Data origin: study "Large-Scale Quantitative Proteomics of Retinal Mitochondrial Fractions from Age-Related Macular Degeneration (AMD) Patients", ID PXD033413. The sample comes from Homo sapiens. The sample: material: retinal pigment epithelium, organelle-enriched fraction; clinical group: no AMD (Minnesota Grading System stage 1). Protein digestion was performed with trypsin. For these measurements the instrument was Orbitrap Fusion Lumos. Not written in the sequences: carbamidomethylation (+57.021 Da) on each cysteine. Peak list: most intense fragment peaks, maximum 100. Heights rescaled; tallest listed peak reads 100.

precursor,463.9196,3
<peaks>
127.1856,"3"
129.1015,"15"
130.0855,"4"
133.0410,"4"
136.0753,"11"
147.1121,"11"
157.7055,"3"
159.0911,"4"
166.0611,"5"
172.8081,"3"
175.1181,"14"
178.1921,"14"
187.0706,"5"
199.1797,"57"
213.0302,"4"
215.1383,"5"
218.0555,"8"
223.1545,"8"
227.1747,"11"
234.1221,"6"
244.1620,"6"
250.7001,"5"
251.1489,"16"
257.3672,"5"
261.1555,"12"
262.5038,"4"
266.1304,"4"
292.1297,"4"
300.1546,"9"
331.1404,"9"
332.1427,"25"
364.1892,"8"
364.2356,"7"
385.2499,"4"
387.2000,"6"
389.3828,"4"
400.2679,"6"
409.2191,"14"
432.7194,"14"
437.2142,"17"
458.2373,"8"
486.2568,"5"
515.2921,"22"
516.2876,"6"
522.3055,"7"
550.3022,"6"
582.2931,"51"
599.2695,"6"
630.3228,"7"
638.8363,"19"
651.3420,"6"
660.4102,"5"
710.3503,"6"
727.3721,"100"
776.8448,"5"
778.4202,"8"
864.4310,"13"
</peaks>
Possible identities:
#1 IIHLEGSYRSSK [90%]
Formula: C61H100N18O19 | Error: -3.0 ppm | Cleavages seen: 5 of 11 | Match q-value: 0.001 | Species: Homo sapiens | Neutral mass: 1388.737 Da | Order taken from the database: L4-G6, S7-S11
Interpreted peaks:
  727.37 y6
  199.18 a2
  582.29 y10^2
  638.84 y11^2
  437.21 internal HLEG
  251.15 internal IH
  129.10 y1-H2O
  147.11 y1
  136.08 imm Y
  227.17 b2
  300.15 internal LEG
  364.19 y6^2
  223.15 internal IH-CO
  364.24 b3
  630.32 y11-NH3^2
  710.35 y6-NH3
  187.07 internal EG
  130.09 y1-NH3